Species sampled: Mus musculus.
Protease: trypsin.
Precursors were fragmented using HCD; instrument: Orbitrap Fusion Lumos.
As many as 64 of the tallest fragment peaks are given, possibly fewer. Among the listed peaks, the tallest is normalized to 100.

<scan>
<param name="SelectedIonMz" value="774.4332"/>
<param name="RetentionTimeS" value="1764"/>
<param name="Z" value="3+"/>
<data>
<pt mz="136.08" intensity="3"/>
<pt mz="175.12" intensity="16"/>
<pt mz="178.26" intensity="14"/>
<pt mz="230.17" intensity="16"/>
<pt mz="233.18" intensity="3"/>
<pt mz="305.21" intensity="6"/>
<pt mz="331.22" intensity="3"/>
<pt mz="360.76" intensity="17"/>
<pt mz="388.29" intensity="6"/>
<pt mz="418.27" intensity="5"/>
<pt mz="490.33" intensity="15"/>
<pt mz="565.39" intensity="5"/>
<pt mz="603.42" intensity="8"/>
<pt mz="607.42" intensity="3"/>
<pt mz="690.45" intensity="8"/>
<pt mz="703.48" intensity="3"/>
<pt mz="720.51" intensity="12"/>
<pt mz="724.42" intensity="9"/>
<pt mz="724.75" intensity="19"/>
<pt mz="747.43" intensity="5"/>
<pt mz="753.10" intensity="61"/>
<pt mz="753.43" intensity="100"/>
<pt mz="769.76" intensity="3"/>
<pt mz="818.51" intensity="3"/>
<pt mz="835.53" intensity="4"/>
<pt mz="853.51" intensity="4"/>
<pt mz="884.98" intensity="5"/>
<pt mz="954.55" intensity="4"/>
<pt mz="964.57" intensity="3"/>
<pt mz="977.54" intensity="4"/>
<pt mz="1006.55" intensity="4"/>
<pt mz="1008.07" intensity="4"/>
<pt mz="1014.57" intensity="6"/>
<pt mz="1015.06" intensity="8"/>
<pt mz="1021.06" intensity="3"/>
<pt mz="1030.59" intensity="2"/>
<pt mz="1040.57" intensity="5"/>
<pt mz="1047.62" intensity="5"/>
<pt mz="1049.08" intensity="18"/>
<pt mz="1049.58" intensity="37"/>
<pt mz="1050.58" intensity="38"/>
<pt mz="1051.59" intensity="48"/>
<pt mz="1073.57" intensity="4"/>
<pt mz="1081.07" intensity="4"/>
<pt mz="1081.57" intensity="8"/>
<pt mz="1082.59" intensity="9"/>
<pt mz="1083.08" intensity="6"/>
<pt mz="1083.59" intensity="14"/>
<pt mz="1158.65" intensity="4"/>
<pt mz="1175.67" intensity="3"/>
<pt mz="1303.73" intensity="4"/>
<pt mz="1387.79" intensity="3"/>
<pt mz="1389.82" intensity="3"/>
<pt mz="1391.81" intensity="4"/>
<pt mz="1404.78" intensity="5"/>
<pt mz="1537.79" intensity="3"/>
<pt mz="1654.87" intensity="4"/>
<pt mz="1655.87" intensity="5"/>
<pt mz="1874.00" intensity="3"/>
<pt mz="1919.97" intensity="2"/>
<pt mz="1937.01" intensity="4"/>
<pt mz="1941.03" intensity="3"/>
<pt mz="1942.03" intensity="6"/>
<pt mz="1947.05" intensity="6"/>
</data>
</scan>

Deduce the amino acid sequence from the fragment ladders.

The neutral mass of the precursor (m/z 774.4332, 3+) is 2320.278 Da.

y ions: C-terminus first, starting mass water plus a proton (19.018):
y1 175.12: +156.10 = R
y2 607.42: +432.30 = K(+304.21)
y3 720.51: +113.09 = L/I
y4 835.53: +115.02 = D
y5 964.57: +129.04 = E
Step from the final y ion to the whole peptide (MH+): 1356.72 = a gap that this step does not resolve

Starting from a proton (1.007), the b series reads from the N-terminus:
b2 490.33: +489.32 = perhaps G + K(+304.21) (order unknown)
b3 603.42: +113.09 = L/I
b4 690.45: +87.03 = S
b5 853.51: +163.06 = Y
b6 954.55: +101.04 = T

Given the precursor mass, the b ion at 954.55 and the y ion at 964.57 break bonds that are 403.17 apart: a gap that this step does not resolve

Sequence with mass gaps: <gap 489.32>LSYT<gap 403.17>EDLK[TMTpro]R. Leu and Ile weigh the same, so both are written L.

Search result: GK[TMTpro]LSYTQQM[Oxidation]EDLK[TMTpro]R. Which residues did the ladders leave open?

GK[TMTpro] accounts for the 489.32 gap (calc. 489.324).
QQM[Oxidation] accounts for the 403.17 gap (calc. 403.153).
Peptide mass: 2320.271 Da (calculated).

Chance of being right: 0.99
Identified fragments: precursor-64(3+) 13C (753.43), precursor-64(3+) (753.10), y3(2+) (360.76), y1 (175.12), b2 (490.33), y3 (720.51), b3 (603.42), b4 (690.45), whole tag (305.21), y6-64 (1047.62), y4(2+) (418.27), y11-64 13C (1655.87), y9-64 (1404.78), b5 (853.51), y4 (835.53), b6 (954.55), y8-64 (1303.73), y11-64 (1654.87), imm. Y (136.08), b11-64 (1537.79), y5 (964.57), y7-64 (1175.67), y4-17 (818.51), y2 (607.42), y3-17 (703.48)